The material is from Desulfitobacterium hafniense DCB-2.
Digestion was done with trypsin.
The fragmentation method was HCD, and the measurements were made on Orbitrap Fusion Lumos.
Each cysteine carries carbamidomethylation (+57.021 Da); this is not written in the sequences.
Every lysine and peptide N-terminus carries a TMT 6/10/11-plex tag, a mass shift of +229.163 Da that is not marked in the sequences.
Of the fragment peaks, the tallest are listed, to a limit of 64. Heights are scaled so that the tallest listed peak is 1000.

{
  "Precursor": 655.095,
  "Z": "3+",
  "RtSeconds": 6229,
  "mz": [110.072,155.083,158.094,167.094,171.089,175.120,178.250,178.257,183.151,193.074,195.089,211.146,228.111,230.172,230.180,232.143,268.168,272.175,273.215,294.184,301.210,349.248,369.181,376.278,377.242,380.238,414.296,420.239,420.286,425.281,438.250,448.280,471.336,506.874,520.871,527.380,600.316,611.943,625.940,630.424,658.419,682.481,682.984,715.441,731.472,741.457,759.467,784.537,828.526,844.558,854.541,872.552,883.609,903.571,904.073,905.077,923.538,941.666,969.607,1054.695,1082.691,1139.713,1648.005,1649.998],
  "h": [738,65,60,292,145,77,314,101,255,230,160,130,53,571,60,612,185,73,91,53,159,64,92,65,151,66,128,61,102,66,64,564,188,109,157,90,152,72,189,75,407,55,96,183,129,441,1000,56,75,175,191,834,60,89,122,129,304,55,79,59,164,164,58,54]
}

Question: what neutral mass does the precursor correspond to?
1962.263 Da, the result of (m/z minus 1.00728) times 3.

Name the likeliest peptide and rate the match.
ALIGKVPLLPGVDGR
Chance of being right: 99%

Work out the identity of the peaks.
175.120: y(1)+
232.143: y(2)+
600.316: y(6)+
923.538: y(9)+
301.210: b(1)+
414.296: b(2)+
527.380: b(3)+
941.666: b(5)+
471.336: b(5)++
520.871: b(6)++
625.940: b(8)++
682.481: b(9)++
158.094: y(1)-NH3+
273.215: a(1)+
230.172: whole tag